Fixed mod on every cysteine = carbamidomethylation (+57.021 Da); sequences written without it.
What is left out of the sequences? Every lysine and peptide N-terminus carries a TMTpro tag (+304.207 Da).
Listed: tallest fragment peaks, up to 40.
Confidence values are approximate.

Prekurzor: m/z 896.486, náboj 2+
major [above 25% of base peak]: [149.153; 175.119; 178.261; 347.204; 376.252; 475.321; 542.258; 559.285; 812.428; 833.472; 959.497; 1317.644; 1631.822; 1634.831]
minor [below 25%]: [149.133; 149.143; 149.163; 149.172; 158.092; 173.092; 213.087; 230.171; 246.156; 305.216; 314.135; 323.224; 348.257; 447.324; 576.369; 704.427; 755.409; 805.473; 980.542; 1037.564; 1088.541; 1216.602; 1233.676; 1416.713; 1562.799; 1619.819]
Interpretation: AVTQEFGPVPDTAR [0.99]
Modified residues: only the fixed ones | Species: Mus musculus | Observed mass: 1790.957 Da | Residues whose order the peaks leave open: P8-V9, P10-D11
Ion assignments:
- 347.204: y3
- 376.252: b1
- 959.497: y9
- 1317.644: y12
- 175.119: y1
- 559.285: y5
- 833.472: b5
- 475.321: b2
- 542.258: y5-17
- 812.428: y8
- 348.257: a1
- 1416.713: y13
- 1037.564: b7
- 1088.541: y10
- 305.216: cleaved tag
- 576.369: b3
- 755.409: y7
- 980.542: b6
- 704.427: b4
- 447.324: a2
- 1233.676: b9
- 805.473: a5
- 246.156: y2
- 314.135: internal-PDT
- 158.092: y1-17
- 1216.602: y11
- 213.087: internal-PD
- 173.092: internal-TA

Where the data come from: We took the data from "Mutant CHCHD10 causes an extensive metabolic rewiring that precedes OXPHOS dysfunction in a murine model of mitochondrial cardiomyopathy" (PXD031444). The origin of the sample is Mus musculus. Sample conditions: material: heart. Proteins were cut into peptides with trypsin. The measurements used Orbitrap Fusion Lumos as the mass spectrometer and HCD for fragmentation.